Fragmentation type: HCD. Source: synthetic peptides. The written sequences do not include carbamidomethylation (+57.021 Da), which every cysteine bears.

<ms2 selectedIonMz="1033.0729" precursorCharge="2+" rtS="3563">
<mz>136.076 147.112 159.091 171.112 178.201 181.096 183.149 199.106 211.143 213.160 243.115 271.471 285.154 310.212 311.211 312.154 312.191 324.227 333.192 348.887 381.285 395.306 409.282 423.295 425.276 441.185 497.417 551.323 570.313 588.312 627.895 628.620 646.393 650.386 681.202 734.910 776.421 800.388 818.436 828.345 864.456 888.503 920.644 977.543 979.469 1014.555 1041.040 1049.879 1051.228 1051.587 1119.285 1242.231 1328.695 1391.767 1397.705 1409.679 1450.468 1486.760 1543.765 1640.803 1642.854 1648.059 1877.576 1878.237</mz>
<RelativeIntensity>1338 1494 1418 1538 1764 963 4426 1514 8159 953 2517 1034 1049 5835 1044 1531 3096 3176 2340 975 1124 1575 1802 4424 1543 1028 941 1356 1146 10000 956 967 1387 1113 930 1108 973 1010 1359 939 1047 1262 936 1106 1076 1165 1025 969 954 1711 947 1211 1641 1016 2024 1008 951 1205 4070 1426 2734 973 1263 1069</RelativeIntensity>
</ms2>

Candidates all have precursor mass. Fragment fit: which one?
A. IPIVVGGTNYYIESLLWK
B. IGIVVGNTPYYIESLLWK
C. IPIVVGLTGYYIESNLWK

Option: A; peptide: IPIVVGGTNYYIESLLWK.

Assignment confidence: very strong
Peak assignments: 136.076 is imm(Y) | 147.112 is y1 | 159.091 is imm(W) | 183.149 is a2 | 211.143 is b2 | 310.212 is int PIV | 324.227 is b3 | 333.192 is y2 | 409.282 is int PIVV | 423.295 is b4 | 646.393 is y5 | 888.503 is y7 | 1014.555 is b10 | 1051.587 is y8 | 1328.695 is y10 | 1486.760 is y12 | 1543.765 is y13 | 1642.854 is y14